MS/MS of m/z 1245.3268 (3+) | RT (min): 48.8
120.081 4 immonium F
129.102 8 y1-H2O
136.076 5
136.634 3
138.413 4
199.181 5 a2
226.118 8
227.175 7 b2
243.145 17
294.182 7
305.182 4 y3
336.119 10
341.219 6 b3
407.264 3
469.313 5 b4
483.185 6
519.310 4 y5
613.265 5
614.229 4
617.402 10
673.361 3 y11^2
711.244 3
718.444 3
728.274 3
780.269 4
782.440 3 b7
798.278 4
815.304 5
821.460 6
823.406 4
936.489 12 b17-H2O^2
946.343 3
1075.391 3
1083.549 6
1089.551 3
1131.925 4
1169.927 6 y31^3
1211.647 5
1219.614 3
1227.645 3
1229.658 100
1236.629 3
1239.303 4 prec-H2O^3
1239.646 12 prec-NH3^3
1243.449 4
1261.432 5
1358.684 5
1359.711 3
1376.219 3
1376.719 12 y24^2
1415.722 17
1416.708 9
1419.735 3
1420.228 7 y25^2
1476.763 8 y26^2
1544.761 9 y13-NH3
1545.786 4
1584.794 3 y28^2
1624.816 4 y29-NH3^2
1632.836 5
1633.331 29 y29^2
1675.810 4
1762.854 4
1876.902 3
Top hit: LLNKPTDLSPFMITGNFLLGTDFRHQ(+0.98)AWTLTGK
Estimated probability: 25%
Competing matches: LLNKPTDLSPFMITGN(+0.98)FLLGTDFRHQAWTLTGK, 10%
The peaks do not settle the modification site.
Observed mass: 3732.959 Da

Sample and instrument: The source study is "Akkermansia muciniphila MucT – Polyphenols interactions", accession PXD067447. The biological material was derived from Akkermansia muciniphila ATCC BAA-835. Proteolysis: trypsin. Fragment spectra were generated by HCD and measured on Orbitrap Exploris 480.